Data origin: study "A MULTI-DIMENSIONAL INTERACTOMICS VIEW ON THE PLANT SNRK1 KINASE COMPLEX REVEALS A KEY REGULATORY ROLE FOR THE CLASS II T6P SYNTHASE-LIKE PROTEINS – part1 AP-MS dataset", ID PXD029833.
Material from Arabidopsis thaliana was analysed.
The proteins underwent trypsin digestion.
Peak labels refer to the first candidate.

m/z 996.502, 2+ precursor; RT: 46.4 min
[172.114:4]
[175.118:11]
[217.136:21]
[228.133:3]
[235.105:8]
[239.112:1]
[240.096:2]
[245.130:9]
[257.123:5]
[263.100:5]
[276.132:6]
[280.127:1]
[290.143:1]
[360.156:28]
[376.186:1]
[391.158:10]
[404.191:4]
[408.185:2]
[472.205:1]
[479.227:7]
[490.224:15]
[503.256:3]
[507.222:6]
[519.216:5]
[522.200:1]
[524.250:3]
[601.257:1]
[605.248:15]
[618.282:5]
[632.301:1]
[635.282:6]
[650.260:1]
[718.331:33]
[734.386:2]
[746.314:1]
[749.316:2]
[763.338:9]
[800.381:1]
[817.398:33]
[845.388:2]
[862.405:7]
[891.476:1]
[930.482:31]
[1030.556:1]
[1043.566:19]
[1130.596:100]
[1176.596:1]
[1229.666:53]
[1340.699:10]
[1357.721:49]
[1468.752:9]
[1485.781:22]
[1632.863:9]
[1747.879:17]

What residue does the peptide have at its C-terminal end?
Arginine (R).

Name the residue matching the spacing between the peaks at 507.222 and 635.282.
The distance between the peaks is 128.060, which fits the residue mass of glutamine (Q), 128.059.

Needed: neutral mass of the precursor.
In daltons, 1990.989, from (m/z − 1.00728) × 2.

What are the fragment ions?
y1 +R 175.118, y2 +D 290.143, y4 +EA 490.224, y5 +D 605.248, y6 +L 718.331, y7 +V 817.398, y8 +L 930.482, y9 +L 1043.566, y10 +S 1130.596, y11 +V 1229.666, y12 +Q 1357.721, y13 +Q 1485.781, y15 +DF 1747.879, b2 +MI 245.130, b3 +D 360.156, b4 +F 507.222, b5 +Q 635.282, b6 +Q 763.338, b7 +V 862.405, y12-NH3 1340.699, y13-NH3 1468.752, y13-H2O²⁺ 734.386, b6-NH3 746.314, b7-NH3 845.388, a2 217.136, a4 479.227, internal QV 228.133, internal DF-CO 235.105, internal QQ 257.123, internal DF 263.100, internal FQ 276.132, internal IDF 376.186, internal DFQ 391.158, internal FQQ 404.191, internal FQQV 503.256, internal DFQQ 519.216

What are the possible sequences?
MIDFQQVSLLVLDEADR
Confidence in the match: strong
Also possible: none in contention